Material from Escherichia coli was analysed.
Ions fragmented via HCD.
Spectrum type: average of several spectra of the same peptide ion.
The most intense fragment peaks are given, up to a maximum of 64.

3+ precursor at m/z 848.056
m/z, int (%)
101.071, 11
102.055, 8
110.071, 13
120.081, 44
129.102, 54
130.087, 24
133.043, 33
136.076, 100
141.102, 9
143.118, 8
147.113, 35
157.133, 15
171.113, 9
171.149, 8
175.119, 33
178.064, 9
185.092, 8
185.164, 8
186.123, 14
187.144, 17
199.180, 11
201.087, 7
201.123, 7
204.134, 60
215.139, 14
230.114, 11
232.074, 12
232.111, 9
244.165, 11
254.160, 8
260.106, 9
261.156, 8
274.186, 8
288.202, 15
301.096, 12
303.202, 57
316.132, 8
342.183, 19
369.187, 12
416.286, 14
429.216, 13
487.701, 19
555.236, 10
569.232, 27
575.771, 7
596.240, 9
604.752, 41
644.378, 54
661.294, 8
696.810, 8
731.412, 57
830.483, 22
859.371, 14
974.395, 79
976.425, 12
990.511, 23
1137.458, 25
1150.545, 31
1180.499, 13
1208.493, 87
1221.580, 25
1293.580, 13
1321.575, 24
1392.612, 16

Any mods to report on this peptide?
Yes; carbamidomethylation on C13 and carbamidomethylation on C14.

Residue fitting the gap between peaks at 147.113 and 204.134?
Subtraction gives 57.021, which matches the residue mass of glycine (G) (57.021).

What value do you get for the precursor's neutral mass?
Take the m/z, subtract 1.00728, multiply what remains by 3, and you get 2541.146 Da.

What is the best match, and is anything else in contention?
RPDFNNDDYAIAC(cam)C(cam)VSPMIVGK
Est. probability: 99%
Next best: none

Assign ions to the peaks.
[(147.11, "y1"), (204.13, "y2"), (303.20, "y3"), (416.29, "y4"), (644.38, "y6"), (731.41, "y7"), (830.48, "y8"), (990.51, "y9"), (1150.55, "y10"), (575.77, "y10++"), (1221.58, "y11"), (254.16, "b2"), (369.19, "b3"), (859.37, "b7"), (974.40, "b8"), (487.70, "b8++"), (1137.46, "b9"), (569.23, "b9++"), (1208.49, "b10"), (604.75, "b10++"), (1321.58, "b11"), (661.29, "b11++"), (1392.61, "b12"), (696.81, "b12++"), (129.10, "y1-H2O"), (130.09, "y1-NH3"), (186.12, "y2-H2O"), (596.24, "b10-NH3++"), (1180.50, "a10"), (1293.58, "a11"), (185.09, "int. SP"), (232.07, "int. AC(cam)"), (232.11, "int. C(cam)V-CO"), (260.11, "int. C(cam)V"), (316.13, "int. SPM"), (342.18, "int. PMI"), (429.22, "int. SPMI"), (120.08, "imm. F"), (133.04, "imm. C(cam)"), (136.08, "imm. Y")]

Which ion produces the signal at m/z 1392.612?
The ion observed at m/z 1392.612 is b12. It represents the first 12 residues (RPDFNNDDYAIA), charge 1+.

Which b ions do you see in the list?
b2, b3, b7, b8, b9, b10, b11 and b12.